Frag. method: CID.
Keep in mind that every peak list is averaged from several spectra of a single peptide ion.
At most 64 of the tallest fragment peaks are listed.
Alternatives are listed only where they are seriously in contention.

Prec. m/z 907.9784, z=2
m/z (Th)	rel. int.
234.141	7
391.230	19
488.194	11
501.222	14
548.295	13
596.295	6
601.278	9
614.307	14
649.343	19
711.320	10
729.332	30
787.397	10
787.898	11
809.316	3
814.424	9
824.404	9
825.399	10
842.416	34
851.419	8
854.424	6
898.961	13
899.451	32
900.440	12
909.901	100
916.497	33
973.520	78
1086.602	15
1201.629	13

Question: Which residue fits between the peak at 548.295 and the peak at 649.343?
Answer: The observed gap, 101.048, agrees with the residue mass of threonine (T), 101.048.

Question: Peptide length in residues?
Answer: Peptide length = 19 residues.

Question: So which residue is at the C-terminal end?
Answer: Lysine, symbol K.

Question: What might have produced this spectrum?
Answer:
1) LQSGDLDIGPGLTGSAVSK: confident, 99%

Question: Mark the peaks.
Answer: 234.141 = y2; 548.295 = y6; 649.343 = y7; 916.497 = y10; 973.520 = y11; 1086.602 = y12; 1201.629 = y13; 787.397 = y17^2; 851.419 = y18^2; 501.222 = b5; 614.307 = b6; 729.332 = b7; 842.416 = b8; 596.295 = b6-H2O; 711.320 = b7-H2O; 824.404 = b8-H2O; 814.424 = a8; 898.961 = precursor-H2O^2; 787.898 = y17^2 iso1; 825.399 = b8-H2O iso1